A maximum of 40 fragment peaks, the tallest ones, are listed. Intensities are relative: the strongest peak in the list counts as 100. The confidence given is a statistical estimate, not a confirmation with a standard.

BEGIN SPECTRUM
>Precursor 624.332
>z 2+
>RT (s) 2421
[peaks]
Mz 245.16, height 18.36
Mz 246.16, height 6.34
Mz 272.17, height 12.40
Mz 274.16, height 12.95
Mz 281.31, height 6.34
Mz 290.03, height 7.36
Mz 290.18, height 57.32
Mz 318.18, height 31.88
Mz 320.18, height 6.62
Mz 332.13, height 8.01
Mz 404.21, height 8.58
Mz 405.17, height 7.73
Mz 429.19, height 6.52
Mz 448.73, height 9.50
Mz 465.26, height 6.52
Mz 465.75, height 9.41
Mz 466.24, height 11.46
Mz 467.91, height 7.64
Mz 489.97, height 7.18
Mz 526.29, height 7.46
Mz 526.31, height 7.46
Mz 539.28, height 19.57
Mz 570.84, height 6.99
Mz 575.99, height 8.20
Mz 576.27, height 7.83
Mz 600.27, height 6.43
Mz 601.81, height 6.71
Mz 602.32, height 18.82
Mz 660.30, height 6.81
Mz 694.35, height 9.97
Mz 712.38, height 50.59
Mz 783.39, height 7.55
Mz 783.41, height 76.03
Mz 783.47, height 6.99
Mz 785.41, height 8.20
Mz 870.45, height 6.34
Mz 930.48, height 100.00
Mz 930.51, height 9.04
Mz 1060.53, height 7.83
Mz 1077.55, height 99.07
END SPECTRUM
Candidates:
* (+57.02)-LFFAGEHTIR (confidence 0.80)
Measured neutral mass: 1246.649 Da
Assignments: y4 (526.31), y6 (712.38), y7 (783.41), y8 (930.48), y8 2+ (465.75), y9 (1077.55), y9 2+ (539.28), b2 (318.18), b3 (465.26), y6-H2O (694.35), y9-NH3 (1060.53), a2 (290.18)

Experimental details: The sample originates from Homo sapiens. Conditions of this sample: strain: FreeStyle 293-F; material: cells; treatment: GIP (1-42); dose: 1 µM; time: 10 min. The protease here was trypsin.